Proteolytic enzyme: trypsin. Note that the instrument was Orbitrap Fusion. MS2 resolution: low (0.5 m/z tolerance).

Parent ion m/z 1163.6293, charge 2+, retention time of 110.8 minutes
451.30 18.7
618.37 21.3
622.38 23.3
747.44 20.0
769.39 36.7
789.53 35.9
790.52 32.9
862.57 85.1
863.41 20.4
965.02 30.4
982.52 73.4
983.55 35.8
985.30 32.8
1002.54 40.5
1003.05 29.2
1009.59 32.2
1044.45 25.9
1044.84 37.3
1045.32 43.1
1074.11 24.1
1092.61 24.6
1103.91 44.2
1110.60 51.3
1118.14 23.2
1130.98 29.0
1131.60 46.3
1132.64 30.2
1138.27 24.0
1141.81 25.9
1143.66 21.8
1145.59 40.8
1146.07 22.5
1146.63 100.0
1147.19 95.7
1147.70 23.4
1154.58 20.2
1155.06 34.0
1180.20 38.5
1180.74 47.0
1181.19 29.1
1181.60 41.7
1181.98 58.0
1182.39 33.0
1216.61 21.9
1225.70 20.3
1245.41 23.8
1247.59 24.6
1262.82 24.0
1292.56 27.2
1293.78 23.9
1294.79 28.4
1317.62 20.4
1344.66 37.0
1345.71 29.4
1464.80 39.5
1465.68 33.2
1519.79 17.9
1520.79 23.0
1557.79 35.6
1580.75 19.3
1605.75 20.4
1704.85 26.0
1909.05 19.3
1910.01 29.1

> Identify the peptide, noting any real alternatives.
1. [TMTpro]-LSIEDFTAYGGVFGNK[TMTpro], 0.99

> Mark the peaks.
y1 451.30
b3 618.37
y3 622.38
b4 747.44
y4 769.39
b5 862.57
b5 isotope 863.41
y7 982.52
y7 isotope 983.55
b6 1009.59
b7-H2O 1092.61
b7 1110.60
y8 1145.59
prec-H2O 2+ 1155.06
y9 1216.61
y10 1317.62
b9 1344.66
b9 isotope 1345.71
y11 1464.80
y11 isotope 1465.68
b12 1557.79
b13 1704.85
y15 1909.05

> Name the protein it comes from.
ATPase H+ transporting accessory protein 1 (ATP6AP1, I2CYP6), residues 97 to 112; it is shared, with other genes numbering 1.

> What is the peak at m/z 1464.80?
The signal at m/z 1464.80 is annotated y11: the last 11 residues (FTAYGGVFGNK), charge 1+.

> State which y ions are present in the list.
y1, y3, y4, y7, y8, y9, y10, y11 and y15.